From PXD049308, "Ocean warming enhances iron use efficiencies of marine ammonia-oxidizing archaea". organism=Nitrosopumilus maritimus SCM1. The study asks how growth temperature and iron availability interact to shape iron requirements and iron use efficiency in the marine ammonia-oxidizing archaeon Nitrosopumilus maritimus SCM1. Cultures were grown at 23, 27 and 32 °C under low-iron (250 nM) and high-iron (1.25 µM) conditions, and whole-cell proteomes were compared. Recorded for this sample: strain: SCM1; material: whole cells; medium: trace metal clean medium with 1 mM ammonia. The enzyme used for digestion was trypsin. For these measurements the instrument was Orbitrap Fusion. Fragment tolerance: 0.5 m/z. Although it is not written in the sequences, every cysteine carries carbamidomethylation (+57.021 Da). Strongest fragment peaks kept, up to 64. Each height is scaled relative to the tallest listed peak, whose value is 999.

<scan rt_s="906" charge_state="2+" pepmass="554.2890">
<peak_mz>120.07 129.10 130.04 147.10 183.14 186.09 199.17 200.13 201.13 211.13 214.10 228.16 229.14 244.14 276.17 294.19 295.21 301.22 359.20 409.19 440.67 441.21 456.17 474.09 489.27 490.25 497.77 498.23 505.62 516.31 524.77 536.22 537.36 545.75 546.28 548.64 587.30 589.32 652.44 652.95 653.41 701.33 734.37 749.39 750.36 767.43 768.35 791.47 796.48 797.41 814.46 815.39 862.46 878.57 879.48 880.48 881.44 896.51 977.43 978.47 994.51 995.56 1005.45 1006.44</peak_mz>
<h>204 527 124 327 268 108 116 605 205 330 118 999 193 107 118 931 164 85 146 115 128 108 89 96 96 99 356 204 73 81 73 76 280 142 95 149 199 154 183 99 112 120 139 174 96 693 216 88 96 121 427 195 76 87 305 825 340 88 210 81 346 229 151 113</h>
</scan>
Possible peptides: {"LNLDDKDFK": "99%"}
Modified residues: none; Elemental formula: C49H78N12O17; Mass error: +2.4 ppm; Cleavages seen: 8 of 8; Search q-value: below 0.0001; Protein match: Pyridoxal-5'-phosphate-dependent protein beta subunit (Nmar_1517, A9A4V9); Location: 54-62; Residues the ladder does not order: none
Assignments: y1 (147.10), y2 (294.19), y3 (409.19), y4 (537.36), y5 (652.44), y6 (767.43), y7 (880.48), y8 (994.51), y8(2+) (497.77), b2 (228.16), b4 (456.17), b7 (814.46), y1-H2O (129.10), y2-H2O (276.17), y6-H2O (749.39), y7-H2O (862.46), b2-NH3 (211.13), b7-H2O (796.48), b7-NH3 (797.41), a2 (200.13), imm F (120.07), y6+i (768.35), b7+i (815.39), y7+i (881.44), y8+i (995.56)